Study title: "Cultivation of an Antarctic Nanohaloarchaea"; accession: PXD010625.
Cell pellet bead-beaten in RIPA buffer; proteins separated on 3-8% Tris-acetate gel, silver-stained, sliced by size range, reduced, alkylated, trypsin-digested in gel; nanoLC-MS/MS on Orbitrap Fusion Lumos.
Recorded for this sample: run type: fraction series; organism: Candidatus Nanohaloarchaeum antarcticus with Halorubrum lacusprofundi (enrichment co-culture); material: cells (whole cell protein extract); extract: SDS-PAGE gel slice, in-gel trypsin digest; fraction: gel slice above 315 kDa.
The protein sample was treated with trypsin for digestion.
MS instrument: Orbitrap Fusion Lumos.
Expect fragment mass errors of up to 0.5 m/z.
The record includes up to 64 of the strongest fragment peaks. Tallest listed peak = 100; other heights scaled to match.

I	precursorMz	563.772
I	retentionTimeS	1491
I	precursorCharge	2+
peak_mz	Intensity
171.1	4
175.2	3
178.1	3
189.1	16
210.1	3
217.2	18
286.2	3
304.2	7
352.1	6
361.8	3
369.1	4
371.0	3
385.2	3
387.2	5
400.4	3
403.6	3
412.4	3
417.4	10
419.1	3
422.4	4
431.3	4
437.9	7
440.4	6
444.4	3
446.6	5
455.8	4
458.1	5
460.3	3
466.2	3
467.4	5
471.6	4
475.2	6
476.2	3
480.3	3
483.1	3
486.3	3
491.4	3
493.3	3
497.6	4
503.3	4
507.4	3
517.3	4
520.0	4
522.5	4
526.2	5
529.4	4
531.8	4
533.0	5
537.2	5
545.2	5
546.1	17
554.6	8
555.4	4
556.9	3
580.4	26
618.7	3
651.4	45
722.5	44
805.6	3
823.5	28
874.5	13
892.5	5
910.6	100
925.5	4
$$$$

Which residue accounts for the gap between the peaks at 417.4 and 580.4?
Measured gap 163.0 versus residue mass 163.1: a match to tyrosine (Y).

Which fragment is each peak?
910.6 → y8
651.4 → y5
722.5 → y6
823.5 → y7 or b8
580.4 → y4
217.2 → b2
189.1 → a2
417.4 → y3
387.2 → b4-H2O
892.5 → y8-H2O
529.4 → b6-H2O
175.2 → y1

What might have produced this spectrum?
SESTAAYIER
Probability correct: 99%
Lower-ranked matches: none

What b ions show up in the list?
b2.

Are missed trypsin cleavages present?
None were missed.

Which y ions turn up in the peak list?
y1, y3, y4, y5, y6 and y8.

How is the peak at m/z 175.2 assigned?
At m/z 175.2: y1, corresponding to the last residue (R), charge 1+.